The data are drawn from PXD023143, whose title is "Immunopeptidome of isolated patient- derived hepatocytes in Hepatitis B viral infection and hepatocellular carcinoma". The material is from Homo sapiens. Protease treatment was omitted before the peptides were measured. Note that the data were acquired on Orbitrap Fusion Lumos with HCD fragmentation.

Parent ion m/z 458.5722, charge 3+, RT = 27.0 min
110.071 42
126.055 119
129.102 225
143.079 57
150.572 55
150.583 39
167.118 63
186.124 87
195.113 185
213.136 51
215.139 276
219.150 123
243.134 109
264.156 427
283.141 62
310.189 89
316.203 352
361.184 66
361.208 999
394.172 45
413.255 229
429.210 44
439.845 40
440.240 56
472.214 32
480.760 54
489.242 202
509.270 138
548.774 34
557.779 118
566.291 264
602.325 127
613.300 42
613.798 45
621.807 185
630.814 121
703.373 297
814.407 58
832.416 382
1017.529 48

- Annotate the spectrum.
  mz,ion
361.184,y3 +RAD
489.242,y4 +Q
602.325,y5 +L
703.373,y6 +T
832.416,y7 +E
480.760,y8++ +K
1017.529,y9 +G
509.270,y9++
566.291,y10++ +N
630.814,y11++ +E
243.134,b2 +LE
472.214,y4-NH3
814.407,y7-H2O
557.779,y10-NH3++
621.807,y11-H2O++
215.139,a2
186.124,internal-GK
429.210,internal-ENGK

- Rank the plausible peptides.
  LENGKETLQRAD (firm, 99%)

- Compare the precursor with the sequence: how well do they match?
  Calculated m/z 458.5722 implies an error of +0.1 ppm.

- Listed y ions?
  y3, y4, y5, y6, y7, y8, y9, y10 and y11.

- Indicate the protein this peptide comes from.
  HLA class I histocompatibility antigen, alpha chain F (HLA-F, P30511), residues 193 to 204; number of other genes with the same peptide: 1.